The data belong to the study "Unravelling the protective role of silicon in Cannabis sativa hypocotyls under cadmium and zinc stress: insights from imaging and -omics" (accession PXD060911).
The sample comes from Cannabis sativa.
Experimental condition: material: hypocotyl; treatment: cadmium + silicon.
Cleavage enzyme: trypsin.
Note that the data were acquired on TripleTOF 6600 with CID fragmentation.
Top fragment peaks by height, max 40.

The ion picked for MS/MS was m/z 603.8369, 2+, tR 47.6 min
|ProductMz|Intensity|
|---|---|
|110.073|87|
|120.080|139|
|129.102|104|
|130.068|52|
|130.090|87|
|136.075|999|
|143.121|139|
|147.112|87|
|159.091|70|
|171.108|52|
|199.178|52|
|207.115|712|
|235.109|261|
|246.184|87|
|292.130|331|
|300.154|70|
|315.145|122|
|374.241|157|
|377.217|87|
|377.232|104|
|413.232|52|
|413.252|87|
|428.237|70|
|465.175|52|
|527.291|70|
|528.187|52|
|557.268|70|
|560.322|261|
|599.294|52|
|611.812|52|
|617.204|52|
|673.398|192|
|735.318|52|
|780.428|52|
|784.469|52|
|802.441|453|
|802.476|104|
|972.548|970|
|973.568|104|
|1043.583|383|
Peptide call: YAGIELWQVK
Confidence in the match: confident, 99%
Chemical formula: C58H87N13O15; Mass error: +12.2 ppm; Matched intensity: 76%; Bond coverage: 9 of 9; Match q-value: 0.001; Precursor neutral mass: 1205.659 Da; Stretches of unproven order: none
Peak annotations: 129.10 is y1-H2O | 136.08 is Imm-Y | 147.11 is y1 | 159.09 is Imm-W | 207.12 is a2 | 235.11 is b2 | 246.18 is y2 | 292.13 is b3 | 300.15 is internal GIE | 315.15 is internal WQ | 374.24 is y3 | 557.27 is internal ELWQ | 560.32 is y4 | 673.40 is y5 | 802.44 is y6 | 972.55 is y8 | 1043.58 is y9